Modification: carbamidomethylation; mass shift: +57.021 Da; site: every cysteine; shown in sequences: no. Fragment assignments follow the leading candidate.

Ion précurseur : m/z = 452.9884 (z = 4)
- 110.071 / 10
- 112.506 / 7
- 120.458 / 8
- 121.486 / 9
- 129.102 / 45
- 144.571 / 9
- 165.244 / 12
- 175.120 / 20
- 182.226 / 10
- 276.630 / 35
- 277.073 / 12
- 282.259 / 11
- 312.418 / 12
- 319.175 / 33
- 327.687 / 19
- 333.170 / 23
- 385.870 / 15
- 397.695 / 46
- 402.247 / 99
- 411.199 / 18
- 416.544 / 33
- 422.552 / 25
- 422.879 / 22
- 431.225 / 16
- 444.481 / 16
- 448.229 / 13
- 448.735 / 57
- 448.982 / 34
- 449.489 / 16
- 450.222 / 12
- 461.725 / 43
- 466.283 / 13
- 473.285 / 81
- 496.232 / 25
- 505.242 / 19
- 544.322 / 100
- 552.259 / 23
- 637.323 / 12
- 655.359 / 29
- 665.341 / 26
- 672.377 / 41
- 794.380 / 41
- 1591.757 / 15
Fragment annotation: 544.322: y6, 402.247: y4, 473.285: y5, 448.735: precursor-NH3++++, 397.695: b6++, 461.725: b7++, 672.377: y7, 794.380: b6, 276.630: b4++, 448.982: precursor-NH3++++ 13C, 655.359: y7-NH3, 665.341: b5, 422.552: b10+++, 496.232: b8-H2O++, 333.170: b5++, 552.259: b4, 175.120: y1, 505.242: b8++, 110.071: H immonium
Best hit: HREELEQSKQAAGGLR
Reliability: 0.99
Modifications: none
Molecular formula: C74H125N27O26
Precursor mass error: -2.4 ppm
Share of listed intensity explained: 67%
Species: Homo sapiens

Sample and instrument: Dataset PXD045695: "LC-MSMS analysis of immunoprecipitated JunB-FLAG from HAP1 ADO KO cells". Sample source (organism): Homo sapiens. The study asks whether N-terminal cysteine proteins are acetylated by NatA or oxidised by the oxygen-sensing enzyme ADO. Here, FLAG-tagged JunB was immunoprecipitated from ADO knockout HAP1 cells treated with control siRNA or siRNA against NAA10 or NAA20, with two biological replicates each. The JunB N-terminal acetylation status was then determined by LC-MS/MS. Cleaved with trypsin. Instrument: Orbitrap Eclipse (fragmentation by HCD).